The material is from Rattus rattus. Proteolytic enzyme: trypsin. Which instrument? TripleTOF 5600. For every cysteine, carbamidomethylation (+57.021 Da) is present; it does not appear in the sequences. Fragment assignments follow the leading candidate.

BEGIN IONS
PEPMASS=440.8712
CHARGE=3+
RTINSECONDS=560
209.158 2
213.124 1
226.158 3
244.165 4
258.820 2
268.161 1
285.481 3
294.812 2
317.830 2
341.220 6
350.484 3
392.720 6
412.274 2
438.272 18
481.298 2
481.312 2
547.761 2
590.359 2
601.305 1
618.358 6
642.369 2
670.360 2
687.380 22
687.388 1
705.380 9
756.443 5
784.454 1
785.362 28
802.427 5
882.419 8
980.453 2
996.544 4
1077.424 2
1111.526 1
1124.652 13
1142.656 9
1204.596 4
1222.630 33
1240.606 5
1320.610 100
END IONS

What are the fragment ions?
y2	244.165
y3	341.220
b3	412.274
y4	438.272
b4-H3PO4	481.298
b5-H3PO4	618.358
b6-H3PO4	785.362
b7-H3PO4	882.419
b8	1077.424

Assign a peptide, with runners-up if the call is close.
RRVS(+79.97)HS(+79.97)PPPK (firm)

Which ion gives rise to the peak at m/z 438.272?
m/z 438.272: y4, the last 4 residues (PPPK), charge 1+.

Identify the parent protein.
Serine and arginine repetitive matrix 1 (Srrm1, F7FND9, Rattus norvegicus), residues 651 to 660.

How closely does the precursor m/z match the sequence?
Using the theoretical m/z of 440.8706, one obtains an error of +1.3 ppm.